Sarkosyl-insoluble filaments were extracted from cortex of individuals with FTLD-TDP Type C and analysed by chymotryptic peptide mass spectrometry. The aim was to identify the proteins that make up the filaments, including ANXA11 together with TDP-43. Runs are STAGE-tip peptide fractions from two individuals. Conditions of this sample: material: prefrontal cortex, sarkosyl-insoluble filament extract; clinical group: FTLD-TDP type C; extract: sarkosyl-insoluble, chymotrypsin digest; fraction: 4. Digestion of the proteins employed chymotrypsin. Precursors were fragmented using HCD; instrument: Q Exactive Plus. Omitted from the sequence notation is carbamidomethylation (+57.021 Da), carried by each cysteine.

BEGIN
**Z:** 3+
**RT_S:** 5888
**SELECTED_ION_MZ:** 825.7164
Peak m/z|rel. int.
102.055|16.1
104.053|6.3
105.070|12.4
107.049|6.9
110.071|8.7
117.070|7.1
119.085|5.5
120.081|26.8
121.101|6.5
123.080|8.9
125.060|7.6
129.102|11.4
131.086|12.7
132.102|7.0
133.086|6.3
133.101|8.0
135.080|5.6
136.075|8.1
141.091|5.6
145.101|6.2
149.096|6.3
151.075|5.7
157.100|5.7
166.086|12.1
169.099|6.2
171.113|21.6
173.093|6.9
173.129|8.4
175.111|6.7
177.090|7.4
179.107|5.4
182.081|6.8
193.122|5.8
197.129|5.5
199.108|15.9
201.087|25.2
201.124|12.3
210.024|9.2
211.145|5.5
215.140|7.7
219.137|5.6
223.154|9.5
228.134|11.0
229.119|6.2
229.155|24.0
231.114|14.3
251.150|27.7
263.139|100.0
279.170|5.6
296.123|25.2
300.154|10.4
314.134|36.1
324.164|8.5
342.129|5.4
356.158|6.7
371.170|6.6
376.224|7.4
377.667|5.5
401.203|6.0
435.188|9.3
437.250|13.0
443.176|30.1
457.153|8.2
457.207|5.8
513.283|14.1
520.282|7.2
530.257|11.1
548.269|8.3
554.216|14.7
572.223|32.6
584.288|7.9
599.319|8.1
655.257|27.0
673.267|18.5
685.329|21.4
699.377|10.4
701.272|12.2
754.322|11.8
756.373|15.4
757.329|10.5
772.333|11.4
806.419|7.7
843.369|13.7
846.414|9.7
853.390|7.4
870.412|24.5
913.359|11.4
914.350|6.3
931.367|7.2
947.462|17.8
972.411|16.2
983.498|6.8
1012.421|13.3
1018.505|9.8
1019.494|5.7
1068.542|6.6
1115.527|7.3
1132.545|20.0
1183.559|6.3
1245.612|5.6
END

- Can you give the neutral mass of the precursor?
  In daltons, 2474.127, from (m/z − 1.00728) × 3.

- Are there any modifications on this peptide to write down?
  Yes, it has cyclisation to pyroglutamate on the N-terminus and oxidation on M16.

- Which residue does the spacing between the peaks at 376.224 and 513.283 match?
  The residue matching the gap of 137.059 is histidine (H), residue mass 137.059.

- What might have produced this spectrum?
  - (-17.03)-QFPTDEETVAEINATM(+15.99)SVHLPF - 99%

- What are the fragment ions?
  102.055 [imm(E)] | 104.053 [imm(M)] | 110.071 [imm(H)] | 120.081 [imm(F)] | 166.086 [y1] | 231.114 [a2] | 263.139 [y2] | 296.123 [internal PTD-H2O] | 300.154 [internal VAE] | 314.134 [internal PTD] | 324.164 [internal SVH] | 356.158 [b3] | 376.224 [y3] | 401.203 [internal ETVA] | 435.188 [internal TM(+15.99)SV] | 437.250 [internal SVHL] | 443.176 [internal PTDE] | 457.207 [b4] | 513.283 [y4] | 554.216 [b5-H2O] | 572.223 [internal PTDEE] | 673.267 [internal PTDEET] | 699.377 [y6] | 701.272 [b6] | 846.414 [y7] | 913.359 [b8-H2O] | 914.350 [b8-NH3] | 931.367 [b8] | 947.462 [y8] | 1012.421 [b9-H2O] | 1018.505 [y9] | 1068.542 [y10-CH4SO] | 1115.527 [y10-NH3] | 1132.545 [y10] | 1245.612 [y11]

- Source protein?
  Septin-11 (SEPTIN11, Q9NVA2), residues 213 to 234.

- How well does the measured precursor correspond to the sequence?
  The calculated m/z comes out at 825.7177, for an error of -1.5 ppm.

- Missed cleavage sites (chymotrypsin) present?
  Count: 0.

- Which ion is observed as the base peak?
  For m/z 263.139, the assignment is y2: the last 2 residues (PF), charge 1+.